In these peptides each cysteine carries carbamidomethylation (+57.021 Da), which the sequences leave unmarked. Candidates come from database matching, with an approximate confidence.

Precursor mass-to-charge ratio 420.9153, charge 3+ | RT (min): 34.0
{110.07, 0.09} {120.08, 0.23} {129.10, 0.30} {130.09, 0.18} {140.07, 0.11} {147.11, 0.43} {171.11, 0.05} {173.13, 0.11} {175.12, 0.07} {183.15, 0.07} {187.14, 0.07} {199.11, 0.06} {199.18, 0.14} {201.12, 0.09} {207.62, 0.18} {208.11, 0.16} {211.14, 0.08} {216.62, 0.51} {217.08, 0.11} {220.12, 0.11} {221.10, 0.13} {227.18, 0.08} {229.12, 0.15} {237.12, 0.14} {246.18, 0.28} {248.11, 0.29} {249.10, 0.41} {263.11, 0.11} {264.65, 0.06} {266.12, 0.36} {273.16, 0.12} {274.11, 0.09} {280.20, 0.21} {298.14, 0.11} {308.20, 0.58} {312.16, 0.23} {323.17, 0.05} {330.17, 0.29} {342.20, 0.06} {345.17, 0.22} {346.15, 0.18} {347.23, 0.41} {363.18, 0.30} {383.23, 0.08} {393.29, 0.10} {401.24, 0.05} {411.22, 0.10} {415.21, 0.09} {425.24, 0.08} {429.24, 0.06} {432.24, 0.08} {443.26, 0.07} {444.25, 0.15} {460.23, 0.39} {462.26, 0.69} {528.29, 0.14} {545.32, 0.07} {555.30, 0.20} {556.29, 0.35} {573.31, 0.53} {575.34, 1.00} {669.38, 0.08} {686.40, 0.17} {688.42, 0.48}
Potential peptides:
  QHPPLLLDTVK (99%)
Mods: none
Mass error: +0.2 ppm
Bonds covered: 9 of 10
Measured neutral mass: 1259.724 Da
Stretches of unproven order: Q1-H2
Ions assigned:
110.07: Imm-H
129.10: y1-H2O
130.09: y1-NH3
147.11: y1
173.13: TV-CO internal
183.15: PL-CO internal
199.18: LL-CO internal
201.12: TV internal
211.14: PL internal
217.08: DT internal
227.18: LL internal
229.12: LD internal
246.18: y2
248.11: b2-H2O
249.10: b2-NH3
266.12: b2
308.20: PPL internal
312.16: LDT-H2O internal
330.17: LDT internal
342.20: LLD internal
345.17: b3-H2O
346.15: b3-NH3
347.23: y3
363.18: b3
429.24: LDTV internal
432.24: a4
444.25: y4-H2O
460.23: b4
462.26: y4
545.32: a5
555.30: b5-H2O
556.29: b5-NH3
573.31: b5
575.34: y5
669.38: b6-NH3
686.40: b6
688.42: y6

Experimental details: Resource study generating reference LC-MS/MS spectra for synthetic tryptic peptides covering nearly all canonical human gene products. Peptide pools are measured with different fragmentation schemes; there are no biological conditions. Recorded for this sample: run type: standard. Fragmentation mode: HCD. Origin: chemical peptide synthesis.